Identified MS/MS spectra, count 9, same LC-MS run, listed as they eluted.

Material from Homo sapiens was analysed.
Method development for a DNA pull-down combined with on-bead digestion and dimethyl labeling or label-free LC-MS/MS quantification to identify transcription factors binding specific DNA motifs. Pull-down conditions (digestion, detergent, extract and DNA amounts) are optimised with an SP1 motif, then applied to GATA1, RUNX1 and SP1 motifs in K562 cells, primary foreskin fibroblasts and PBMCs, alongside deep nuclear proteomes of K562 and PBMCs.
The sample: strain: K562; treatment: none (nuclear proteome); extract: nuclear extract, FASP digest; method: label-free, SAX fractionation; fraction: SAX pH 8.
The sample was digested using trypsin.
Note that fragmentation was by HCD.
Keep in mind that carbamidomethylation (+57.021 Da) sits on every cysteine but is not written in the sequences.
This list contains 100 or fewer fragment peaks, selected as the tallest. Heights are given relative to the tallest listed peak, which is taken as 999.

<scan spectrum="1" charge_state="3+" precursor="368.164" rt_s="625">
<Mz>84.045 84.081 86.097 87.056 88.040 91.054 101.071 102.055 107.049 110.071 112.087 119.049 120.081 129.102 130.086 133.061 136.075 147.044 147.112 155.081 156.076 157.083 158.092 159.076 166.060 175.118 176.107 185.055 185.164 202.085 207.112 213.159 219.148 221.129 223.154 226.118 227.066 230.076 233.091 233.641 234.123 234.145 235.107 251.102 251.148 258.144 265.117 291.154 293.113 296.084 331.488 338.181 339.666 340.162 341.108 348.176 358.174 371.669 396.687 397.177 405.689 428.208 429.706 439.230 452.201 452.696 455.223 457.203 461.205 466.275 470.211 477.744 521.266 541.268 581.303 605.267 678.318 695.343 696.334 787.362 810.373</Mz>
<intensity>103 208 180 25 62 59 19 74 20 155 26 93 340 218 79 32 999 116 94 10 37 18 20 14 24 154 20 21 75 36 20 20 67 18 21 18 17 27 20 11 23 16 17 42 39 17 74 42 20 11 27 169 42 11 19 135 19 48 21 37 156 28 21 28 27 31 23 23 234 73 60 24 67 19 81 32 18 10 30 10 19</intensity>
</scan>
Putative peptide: YEN(+0.98)NDKYR (0.98)
Formula: C47H67N13O18; Neutral mass: 1101.470 Da; Order taken from the database: none
Peak identities: 84.045 -> imm. E-H2O | 84.081 -> imm. K-NH3 | 87.056 -> imm. N | 88.040 -> imm. D | 102.055 -> imm. E | 112.087 -> imm. R-NH3 | 136.075 -> imm. Y | 158.092 -> y1-NH3+ | 175.118 -> y1+ | 230.076 -> int(N(+0.98)N) | 233.641 -> y3++ | 265.117 -> a2+ | 291.154 -> y4++ | 293.113 -> b2+ | 338.181 -> y2+ | 339.666 -> y5-NH3++ | 348.176 -> y5++ | 358.174 -> int(NDK) | 396.687 -> y6-H2O++ | 397.177 -> y6-NH3++ | 405.689 -> y6++ | 461.205 -> y7-H2O++ | 466.275 -> y3+ | 470.211 -> y7++ | 581.303 -> y4+ | 678.318 -> y5-NH3+ | 695.343 -> y5+ | 810.373 -> y6+

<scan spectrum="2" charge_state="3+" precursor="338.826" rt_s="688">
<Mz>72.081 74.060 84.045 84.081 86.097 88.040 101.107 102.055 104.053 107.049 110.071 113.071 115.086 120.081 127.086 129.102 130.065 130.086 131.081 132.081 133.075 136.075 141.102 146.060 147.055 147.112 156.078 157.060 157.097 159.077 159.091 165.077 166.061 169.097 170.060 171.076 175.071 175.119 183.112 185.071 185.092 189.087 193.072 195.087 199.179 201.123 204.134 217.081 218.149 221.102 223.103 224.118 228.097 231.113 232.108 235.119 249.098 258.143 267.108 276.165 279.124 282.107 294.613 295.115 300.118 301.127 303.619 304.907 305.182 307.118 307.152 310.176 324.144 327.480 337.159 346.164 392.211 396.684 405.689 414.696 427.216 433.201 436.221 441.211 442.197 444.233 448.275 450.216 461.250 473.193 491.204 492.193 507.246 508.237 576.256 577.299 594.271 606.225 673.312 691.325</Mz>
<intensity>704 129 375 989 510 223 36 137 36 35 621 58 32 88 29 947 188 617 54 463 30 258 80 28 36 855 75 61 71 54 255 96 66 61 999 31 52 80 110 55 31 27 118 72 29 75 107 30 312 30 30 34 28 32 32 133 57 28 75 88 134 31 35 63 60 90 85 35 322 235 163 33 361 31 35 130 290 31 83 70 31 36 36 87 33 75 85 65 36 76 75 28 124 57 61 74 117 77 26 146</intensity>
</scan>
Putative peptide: WHPSDSSAK (0.99)
Formula: C44H63N13O15; Neutral mass: 1013.456 Da; Order taken from the database: none
Peak identities: 74.060 -> y1++ | 84.081 -> imm. K-NH3 | 88.040 -> imm. D | 101.107 -> imm. K | 110.071 -> imm. H | 129.102 -> y1-H2O+ | 130.086 -> y1-NH3+ | 147.112 -> y1+ | 159.091 -> imm. W | 201.123 -> y2-NH3+ | 218.149 -> y2+ | 231.113 -> y7+++ | 282.107 -> int(PSD-H2O) | 300.118 -> int(PSD) | 305.182 -> y3+ | 324.144 -> b2+ | 337.159 -> y7-H2O++ | 346.164 -> y7++ | 392.211 -> y4+ | 405.689 -> y8-H2O++ | 414.696 -> y8++ | 507.246 -> y5+ | 508.237 -> b4+ | 576.256 -> y6-H2O+ | 594.271 -> y6+ | 673.312 -> y7-H2O+ | 691.325 -> y7+

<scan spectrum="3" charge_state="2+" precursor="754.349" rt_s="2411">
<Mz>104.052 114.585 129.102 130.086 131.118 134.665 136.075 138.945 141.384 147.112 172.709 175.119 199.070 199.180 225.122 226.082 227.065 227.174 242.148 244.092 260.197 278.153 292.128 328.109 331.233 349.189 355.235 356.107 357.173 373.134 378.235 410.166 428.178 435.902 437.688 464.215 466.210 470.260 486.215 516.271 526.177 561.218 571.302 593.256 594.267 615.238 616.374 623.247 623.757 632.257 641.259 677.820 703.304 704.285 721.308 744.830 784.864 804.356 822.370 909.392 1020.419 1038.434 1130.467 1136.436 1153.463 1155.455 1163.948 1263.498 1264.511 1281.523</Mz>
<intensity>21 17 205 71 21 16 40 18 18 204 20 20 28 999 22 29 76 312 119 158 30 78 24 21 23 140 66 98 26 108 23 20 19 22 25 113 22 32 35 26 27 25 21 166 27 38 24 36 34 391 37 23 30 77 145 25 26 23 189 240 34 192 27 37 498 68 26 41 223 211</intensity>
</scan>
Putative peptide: IIQDESTQEDAMK (0.99)
Formula: C61H102N16O26S; Neutral mass: 1506.683 Da; Order taken from the database: none
Peak identities: 104.052 -> imm. M | 129.102 -> y1-H2O+ | 130.086 -> y1-NH3+ | 147.112 -> y1+ | 199.180 -> a2+ | 227.174 -> b2+ | 242.148 -> int(IQ) | 244.092 -> int(QD) | 278.153 -> y2+ | 349.189 -> y3+ | 355.235 -> b3+ | 357.173 -> int(IQD) | 373.134 -> int(QDE) | 464.215 -> y4+ | 470.260 -> b4+ | 486.215 -> int(IQDE) | 593.256 -> y5+ | 632.257 -> y11-H2O++ | 641.259 -> y11++ | 703.304 -> y6-H2O+ | 704.285 -> y6-NH3+ | 721.308 -> y6+ | 804.356 -> y7-H2O+ | 822.370 -> y7+ | 909.392 -> y8+ | 1020.419 -> y9-H2O+ | 1038.434 -> y9+ | 1136.436 -> y10-NH3+ | 1153.463 -> y10+ | 1263.498 -> y11-H2O+ | 1281.523 -> y11+

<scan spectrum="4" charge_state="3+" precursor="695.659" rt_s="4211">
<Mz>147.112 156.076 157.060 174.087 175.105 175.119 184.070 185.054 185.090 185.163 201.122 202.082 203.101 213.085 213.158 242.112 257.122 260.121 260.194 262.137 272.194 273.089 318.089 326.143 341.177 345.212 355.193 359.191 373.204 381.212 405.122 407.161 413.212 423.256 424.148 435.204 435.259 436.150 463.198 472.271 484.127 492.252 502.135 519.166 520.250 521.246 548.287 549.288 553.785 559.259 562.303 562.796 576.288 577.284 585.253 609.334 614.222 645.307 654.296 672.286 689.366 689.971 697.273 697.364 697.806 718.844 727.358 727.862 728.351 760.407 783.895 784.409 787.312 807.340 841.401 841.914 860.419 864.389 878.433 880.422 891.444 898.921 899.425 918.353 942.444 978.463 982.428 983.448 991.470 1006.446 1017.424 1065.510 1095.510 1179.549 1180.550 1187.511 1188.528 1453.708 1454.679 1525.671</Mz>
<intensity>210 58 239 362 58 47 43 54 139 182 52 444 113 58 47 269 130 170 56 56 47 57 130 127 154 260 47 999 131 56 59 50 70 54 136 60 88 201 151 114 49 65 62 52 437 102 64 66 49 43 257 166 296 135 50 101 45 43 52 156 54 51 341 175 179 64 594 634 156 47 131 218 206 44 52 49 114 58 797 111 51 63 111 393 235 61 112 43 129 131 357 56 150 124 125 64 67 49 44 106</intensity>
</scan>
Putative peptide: NSSDDIPNNHIPGDHIPDK (0.99)
Formula: C87H133N27O33; Neutral mass: 2083.955 Da; Order taken from the database: N1-S2, P7-I11, P12-D14
Peak identities: 147.112 -> y1+ | 174.087 -> a2+ | 184.070 -> b2-H2O+ | 185.054 -> b2-NH3+ | 202.082 -> b2+ | 262.137 -> y2+ | 318.089 -> int(SDD) | 326.143 -> int(PNN) | 341.177 -> y3-H2O+ | 359.191 -> y3+ | 405.122 -> int(SSDD) | 472.271 -> y4+ | 502.135 -> b5-NH3+ | 519.166 -> b5+ | 520.250 -> int(PGDHI) | 576.288 -> int(PNNHI) | 609.334 -> y5+ | 689.971 -> precursor-NH3+++ | 718.844 -> y13-NH3++ | 727.358 -> y13++ | 727.862 -> y13++ M+1 | 783.895 -> y14++ | 807.340 -> b15++ | 860.419 -> y8-H2O+ | 878.433 -> y8+ | 898.921 -> y16++ | 899.425 -> y16++ M+1 | 942.444 -> y17++ | 1453.708 -> y13+

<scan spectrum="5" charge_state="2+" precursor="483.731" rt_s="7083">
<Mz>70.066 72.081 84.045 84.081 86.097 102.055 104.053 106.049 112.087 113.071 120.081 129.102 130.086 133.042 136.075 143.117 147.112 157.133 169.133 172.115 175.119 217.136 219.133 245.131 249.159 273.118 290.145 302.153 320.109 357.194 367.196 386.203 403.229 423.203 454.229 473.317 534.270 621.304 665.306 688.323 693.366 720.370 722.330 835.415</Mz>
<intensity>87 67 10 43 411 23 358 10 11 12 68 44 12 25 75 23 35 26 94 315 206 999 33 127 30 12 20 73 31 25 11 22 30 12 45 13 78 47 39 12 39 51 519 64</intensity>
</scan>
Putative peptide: MIGMMLDR (0.99)
Formula: C39H71N11O11S3; Neutral mass: 965.447 Da; Order taken from the database: none
Peak identities: 86.097 -> imm. L/I | 104.053 -> imm. M | 112.087 -> imm. R-NH3 | 175.119 -> y1+ | 217.136 -> a2+ | 245.131 -> b2+ | 273.118 -> y2-NH3+ | 290.145 -> y2+ | 302.153 -> b3+ | 320.109 -> int(GMM) | 386.203 -> y3-NH3+ | 403.229 -> y3+ | 534.270 -> y4+ | 665.306 -> y5+ | 722.330 -> y6+ | 835.415 -> y7+

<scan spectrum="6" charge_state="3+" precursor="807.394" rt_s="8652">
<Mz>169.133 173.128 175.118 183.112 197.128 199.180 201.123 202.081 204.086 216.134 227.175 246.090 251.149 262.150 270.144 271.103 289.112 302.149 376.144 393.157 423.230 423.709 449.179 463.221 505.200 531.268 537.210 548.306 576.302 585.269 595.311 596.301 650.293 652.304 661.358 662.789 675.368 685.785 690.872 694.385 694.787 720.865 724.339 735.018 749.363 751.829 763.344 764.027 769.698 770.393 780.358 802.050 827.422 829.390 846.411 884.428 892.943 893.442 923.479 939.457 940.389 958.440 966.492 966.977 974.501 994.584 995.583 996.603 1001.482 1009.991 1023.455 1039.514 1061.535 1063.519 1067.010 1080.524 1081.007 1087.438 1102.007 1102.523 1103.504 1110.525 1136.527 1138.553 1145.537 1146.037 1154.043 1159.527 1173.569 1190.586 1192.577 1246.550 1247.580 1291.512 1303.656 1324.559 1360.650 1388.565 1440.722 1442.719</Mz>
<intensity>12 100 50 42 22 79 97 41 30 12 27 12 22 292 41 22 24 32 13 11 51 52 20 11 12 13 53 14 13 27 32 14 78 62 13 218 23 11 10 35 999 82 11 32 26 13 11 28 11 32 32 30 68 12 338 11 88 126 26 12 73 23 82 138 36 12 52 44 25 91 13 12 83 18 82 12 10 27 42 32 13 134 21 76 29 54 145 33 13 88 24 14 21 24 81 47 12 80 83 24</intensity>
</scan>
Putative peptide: ISSNSFMNVHLESKPVICDSR (0.99)
Formula: C102H166N30O34S2; Neutral mass: 2419.160 Da; Order taken from the database: S5-F6, C18-D19
Peak identities: 169.133 -> int(PV-CO) | 173.128 -> a2+ | 175.118 -> y1+ | 183.112 -> b2-H2O+ | 197.128 -> int(PV) | 201.123 -> b2+ | 202.081 -> int(SN) | 216.134 -> int(SK) | 246.090 -> int(MN) | 251.149 -> int(HL) | 262.150 -> y2+ | 270.144 -> b3-H2O+ | 271.103 -> int(SSN-H2O) | 289.112 -> int(SSN) | 376.144 -> int(SSNS) | 393.157 -> int(FMN) | 423.709 -> y7++ | 531.268 -> y9++ | 537.210 -> y4+ | 585.269 -> int(PVICD) | 650.293 -> y5+ | 720.865 -> y12++ | 749.363 -> y6+ | 769.698 -> y20+++ | 770.393 -> y13++ | 827.422 -> y14++ | 829.390 -> y7-NH3+ | 846.411 -> y7+ | 884.428 -> y15-NH3++ | 892.943 -> y15++ | 893.442 -> y15++ M+1 | 974.501 -> y8+ | 1001.482 -> y17-NH3++ | 1009.991 -> y17++ | 1061.535 -> y9+ | 1067.010 -> y18++ | 1102.007 -> y19-NH3++ | 1110.525 -> y19++ | 1145.537 -> y20-NH3++ | 1146.037 -> y20-NH3++ M+1 | 1154.043 -> y20++ | 1173.569 -> y10-NH3+ | 1190.586 -> y10+ | 1303.656 -> y11+ | 1440.722 -> y12+

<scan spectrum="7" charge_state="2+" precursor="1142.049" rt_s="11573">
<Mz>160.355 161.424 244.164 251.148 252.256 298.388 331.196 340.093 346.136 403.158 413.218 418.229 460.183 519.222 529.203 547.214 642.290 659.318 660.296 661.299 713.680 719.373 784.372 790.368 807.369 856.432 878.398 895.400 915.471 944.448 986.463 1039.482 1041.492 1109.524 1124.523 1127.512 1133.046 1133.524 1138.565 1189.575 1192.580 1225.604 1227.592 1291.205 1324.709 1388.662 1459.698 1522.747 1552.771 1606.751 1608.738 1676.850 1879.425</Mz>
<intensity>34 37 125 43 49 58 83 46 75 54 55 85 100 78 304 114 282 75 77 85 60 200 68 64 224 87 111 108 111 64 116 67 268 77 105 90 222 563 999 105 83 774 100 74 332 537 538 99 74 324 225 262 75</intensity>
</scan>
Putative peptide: QSFGGSLFAYSPGGAHGMLSSPK (0.90)
Formula: C102H151N27O31S; Neutral mass: 2282.083 Da; Order taken from the database: Q1-L7, P12-A15, G17-L19, P22-K23
Peak identities: 244.164 -> y2+ | 331.196 -> y3+ | 346.136 -> b3-NH3+ | 403.158 -> b4-NH3+ | 418.229 -> y4+ | 460.183 -> b5-NH3+ | 547.214 -> b6-NH3+ | 659.318 -> b7-H2O+ | 660.296 -> b7-NH3+ | 719.373 -> y7+ | 807.369 -> b8-NH3+ | 856.432 -> y8+ | 878.398 -> b9-NH3+ | 1127.512 -> b11-H2O+ | 1133.046 -> precursor-H2O++ | 1133.524 -> precursor-NH3++ | 1138.565 -> y12+ | 1225.604 -> y13+ | 1388.662 -> y14+ | 1459.698 -> y15+ | 1606.751 -> y16+

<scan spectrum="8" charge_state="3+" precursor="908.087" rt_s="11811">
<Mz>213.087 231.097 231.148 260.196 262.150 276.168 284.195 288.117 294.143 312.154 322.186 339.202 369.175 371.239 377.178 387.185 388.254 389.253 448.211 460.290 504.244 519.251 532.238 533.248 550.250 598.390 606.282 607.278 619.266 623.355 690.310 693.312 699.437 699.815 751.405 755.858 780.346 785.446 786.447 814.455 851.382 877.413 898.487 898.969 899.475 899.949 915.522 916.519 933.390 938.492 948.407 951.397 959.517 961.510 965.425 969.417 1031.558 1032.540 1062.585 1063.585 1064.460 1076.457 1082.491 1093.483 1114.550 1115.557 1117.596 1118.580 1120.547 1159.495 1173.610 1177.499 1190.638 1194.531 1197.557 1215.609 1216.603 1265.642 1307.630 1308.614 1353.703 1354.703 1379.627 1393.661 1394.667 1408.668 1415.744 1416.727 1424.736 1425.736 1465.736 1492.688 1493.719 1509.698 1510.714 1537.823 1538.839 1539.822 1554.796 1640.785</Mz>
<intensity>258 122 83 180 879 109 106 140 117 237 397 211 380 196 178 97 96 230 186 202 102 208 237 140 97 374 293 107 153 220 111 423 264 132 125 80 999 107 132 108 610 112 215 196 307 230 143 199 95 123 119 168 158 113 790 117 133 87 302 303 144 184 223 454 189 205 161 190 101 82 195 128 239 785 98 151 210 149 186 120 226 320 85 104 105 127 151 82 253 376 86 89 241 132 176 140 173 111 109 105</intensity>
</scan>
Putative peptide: ETVGYSSSSALMTTLTQNASSSAADSR (0.99)
Formula: C109H180N32O47S; Neutral mass: 2721.239 Da; Order taken from the database: E1-T2, V3-G4, S6-A10, S26-R27
Peak identities: 213.087 -> b2-H2O+ | 231.097 -> b2+ | 262.150 -> y2+ | 312.154 -> b3-H2O+ | 369.175 -> b4-H2O+ | 377.178 -> y3+ | 387.185 -> b4+ | 448.211 -> y4+ | 519.251 -> y5+ | 532.238 -> b5-H2O+ | 550.250 -> b5+ | 606.282 -> y6+ | 619.266 -> b6-H2O+ | 693.312 -> y7+ | 780.346 -> y8+ | 851.382 -> y9+ | 877.413 -> y17++ | 948.407 -> y10-NH3+ | 951.397 -> b10-H2O+ | 965.425 -> y10+ | 969.417 -> b10+ | 1076.457 -> y11-NH3+ | 1082.491 -> b11+ | 1093.483 -> y11+ | 1177.499 -> y12-NH3+ | 1194.531 -> y12+ | 1307.630 -> y13+ | 1408.668 -> y14+ | 1492.688 -> y15-NH3+ | 1509.698 -> y15+ | 1510.714 -> b15-H2O+

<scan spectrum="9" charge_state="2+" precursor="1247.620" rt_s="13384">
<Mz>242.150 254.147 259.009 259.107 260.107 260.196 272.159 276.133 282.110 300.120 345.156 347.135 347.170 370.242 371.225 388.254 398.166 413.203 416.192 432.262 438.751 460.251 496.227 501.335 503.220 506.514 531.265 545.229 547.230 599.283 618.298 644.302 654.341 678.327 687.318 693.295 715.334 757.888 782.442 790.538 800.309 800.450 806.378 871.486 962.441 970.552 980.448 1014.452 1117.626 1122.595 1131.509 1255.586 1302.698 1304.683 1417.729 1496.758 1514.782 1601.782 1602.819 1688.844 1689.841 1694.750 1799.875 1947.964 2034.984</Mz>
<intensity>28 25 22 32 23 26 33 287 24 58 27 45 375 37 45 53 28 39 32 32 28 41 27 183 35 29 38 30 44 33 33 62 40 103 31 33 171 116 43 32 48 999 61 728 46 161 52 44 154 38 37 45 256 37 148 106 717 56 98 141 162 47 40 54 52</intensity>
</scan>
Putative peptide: FQALSMQSSPN(+0.98)GQFVAPSDIQLK (0.99)
Formula: C110H172N28O36S; Neutral mass: 2493.225 Da; Order taken from the database: F1-Q2, G12-Q13, P17-D19, L22-K23
Peak identities: 242.150 -> int(IQ) | 254.147 -> int(ALS-H2O) | 259.107 -> b2-NH3+ | 260.107 -> int(MQ) | 260.196 -> y2+ | 272.159 -> int(ALS) | 276.133 -> b2+ | 282.110 -> int(SPN(+0.98)-H2O) | 300.120 -> int(SPN(+0.98)) | 347.135 -> int(SMQ) | 347.170 -> b3+ | 370.242 -> y3-H2O+ | 371.225 -> y3-NH3+ | 388.254 -> y3+ | 398.166 -> int(PN(+0.98)GQ) | 413.203 -> int(PSDI) | 432.262 -> a4+ | 460.251 -> b4+ | 501.335 -> y4+ | 644.302 -> int(PN(+0.98)GQFV) | 654.341 -> int(PSDIQL) | 678.327 -> b6+ | 757.888 -> y14++ | 782.442 -> y7-H2O+ | 800.450 -> y7+ | 806.378 -> b7+ | 871.486 -> y8+ | 962.441 -> b9-H2O+ | 970.552 -> y9+ | 980.448 -> b9+ | 1117.626 -> y10+ | 1302.698 -> y12+ | 1417.729 -> y13+ | 1496.758 -> y14-H2O+ | 1514.782 -> y14+ | 1688.844 -> y16+ | 1689.841 -> y16+ M+1 | 1799.875 -> y17-NH3+ | 1947.964 -> y18+ | 2034.984 -> y19+